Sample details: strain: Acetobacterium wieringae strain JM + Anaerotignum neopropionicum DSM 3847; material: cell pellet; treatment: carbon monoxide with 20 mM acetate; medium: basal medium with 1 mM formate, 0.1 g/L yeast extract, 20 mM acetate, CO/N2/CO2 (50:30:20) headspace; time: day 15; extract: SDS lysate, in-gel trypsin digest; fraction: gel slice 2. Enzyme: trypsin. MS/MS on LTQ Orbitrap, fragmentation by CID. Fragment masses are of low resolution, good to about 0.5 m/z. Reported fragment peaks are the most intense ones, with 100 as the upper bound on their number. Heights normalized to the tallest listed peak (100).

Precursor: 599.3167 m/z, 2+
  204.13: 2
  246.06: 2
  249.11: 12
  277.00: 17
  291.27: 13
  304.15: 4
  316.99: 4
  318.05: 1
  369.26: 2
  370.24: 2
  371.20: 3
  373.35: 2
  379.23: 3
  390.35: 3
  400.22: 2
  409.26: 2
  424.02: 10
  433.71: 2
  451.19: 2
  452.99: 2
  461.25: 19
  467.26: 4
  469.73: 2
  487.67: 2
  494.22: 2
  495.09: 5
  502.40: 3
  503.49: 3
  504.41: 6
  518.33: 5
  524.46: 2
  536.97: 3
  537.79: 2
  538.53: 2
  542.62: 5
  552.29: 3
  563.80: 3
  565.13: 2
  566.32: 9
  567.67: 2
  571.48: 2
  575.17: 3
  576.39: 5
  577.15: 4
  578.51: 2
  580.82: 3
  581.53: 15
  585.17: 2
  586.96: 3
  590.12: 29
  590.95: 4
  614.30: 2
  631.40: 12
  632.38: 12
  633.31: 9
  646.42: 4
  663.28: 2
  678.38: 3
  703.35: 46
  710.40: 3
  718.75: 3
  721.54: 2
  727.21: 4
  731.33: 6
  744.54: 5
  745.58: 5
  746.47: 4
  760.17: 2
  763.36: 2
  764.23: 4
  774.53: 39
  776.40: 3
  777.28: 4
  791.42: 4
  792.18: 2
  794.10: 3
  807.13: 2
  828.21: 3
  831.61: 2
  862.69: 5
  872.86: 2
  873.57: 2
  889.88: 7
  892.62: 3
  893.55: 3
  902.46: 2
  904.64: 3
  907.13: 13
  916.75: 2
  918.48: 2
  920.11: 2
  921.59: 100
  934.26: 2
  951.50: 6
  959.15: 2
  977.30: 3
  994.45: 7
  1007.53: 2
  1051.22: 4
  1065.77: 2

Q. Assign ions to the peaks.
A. 921.59 y9; 703.35 y7; 774.53 y8; 590.12 prec-H2O²⁺; 461.25 y9²⁺; 277.00 b2; 291.27 y3; 249.11 a2; 424.02 b3; 994.45 b9; 518.33 y5; 495.09 b4; 646.42 y6; 467.26 a4; 777.28 b7-NH3; 776.40 b7-H2O; 552.29 b5

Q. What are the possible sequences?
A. IYFAGQNISGK - 99%

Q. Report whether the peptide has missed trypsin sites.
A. Zero missed sites.

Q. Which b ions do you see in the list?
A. b2, b3, b4, b5 and b9.

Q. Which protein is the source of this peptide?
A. Glucose-6-phosphate isomerase (pgi, A0A5D0WNW3, Acetobacterium wieringae), residues 110 to 120 (other genes whose proteins hold it: 1).